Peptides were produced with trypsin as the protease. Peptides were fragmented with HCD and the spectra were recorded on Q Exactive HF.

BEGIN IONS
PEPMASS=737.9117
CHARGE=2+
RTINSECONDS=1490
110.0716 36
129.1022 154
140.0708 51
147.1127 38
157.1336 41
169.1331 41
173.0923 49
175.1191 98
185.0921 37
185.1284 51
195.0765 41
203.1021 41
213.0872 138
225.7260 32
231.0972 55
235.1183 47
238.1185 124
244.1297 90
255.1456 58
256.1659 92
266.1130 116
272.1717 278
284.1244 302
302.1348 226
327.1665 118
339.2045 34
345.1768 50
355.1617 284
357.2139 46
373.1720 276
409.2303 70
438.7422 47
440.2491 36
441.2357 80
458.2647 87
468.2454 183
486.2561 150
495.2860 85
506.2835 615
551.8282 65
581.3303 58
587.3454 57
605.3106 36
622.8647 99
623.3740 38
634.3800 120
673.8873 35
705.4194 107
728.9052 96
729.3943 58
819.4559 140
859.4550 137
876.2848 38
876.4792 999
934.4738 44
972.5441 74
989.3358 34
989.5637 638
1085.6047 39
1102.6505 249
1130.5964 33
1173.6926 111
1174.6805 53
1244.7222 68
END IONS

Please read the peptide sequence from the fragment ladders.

The neutral mass is 1473.809 Da for the 2+ precursor at m/z 737.9117.

y series, C-terminal residue first, counted from water plus a proton (19.018):
y1 175.1191: +156.1013 = R
y2 272.1717: +97.0526 = P
y3 409.2303: +137.0586 = H
y4 506.2835: +97.0532 = P
y5 634.3800: +128.0965 = K
y6 705.4194: +71.0394 = A
y7 819.4559: +114.0365 = N
y8 876.4792: +57.0233 = G
y9 989.5637: +113.0845 = L/I
y10 1102.6505: +113.0868 = L/I
y11 1173.6926: +71.0421 = A
y12 1244.7222: +71.0296 = A
Delta mass, final y ion to intact peptide (MH+): 230.09 = a gap that may be E + T, or M + V (this step gives no order)

b series, N-terminal residue first, counted from a proton (1.007):
b2 231.0972: +230.0899 = a gap that may be E + T, or M + V (this step gives no order)
b3 302.1348: +71.0376 = A
b4 373.1720: +71.0372 = A
b5 486.2561: +113.0841 = L/I

Combined: <230.0899>AALLGNAKPHPR. These steps give only the mass of each gap. L is written for L/I.

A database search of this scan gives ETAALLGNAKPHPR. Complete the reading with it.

- ET: calculated 230.090, observed 230.0899
Total: 1473.805 Da calculated, 1473.809 Da from the precursor.

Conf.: 99%
Peaks accounted for: imm(H) 110.07 | int. AL-CO 157.13 | int. TA 173.09 | y1+ 175.12 | int. AL 185.13 | a2+ 203.10 | b2-H2O+ 213.09 | b2+ 231.10 | int. PH 235.12 | int. TAA 244.13 | y2-NH3+ 255.15 | int. AAL 256.17 | y2+ 272.17 | b3-H2O+ 284.12 | b3+ 302.13 | a4+ 345.18 | b4-H2O+ 355.16 | int. TAAL 357.21 | b4+ 373.17 | y3+ 409.23 | y8++ 438.74 | a5+ 458.26 | b5-H2O+ 468.25 | b5+ 486.26 | y9++ 495.29 | y4+ 506.28 | y10++ 551.83 | b6-H2O+ 581.33 | y11++ 587.35 | y12++ 622.86 | y5+ 634.38 | y6+ 705.42 | p-H2O++ 728.91 | p-NH3++ 729.39 | y7+ 819.46 | y8-NH3+ 859.46 | y8+ 876.48 | y9-NH3+ 972.54 | y9+ 989.56 | y10+ 1102.65 | y11+ 1173.69 | y12+ 1244.72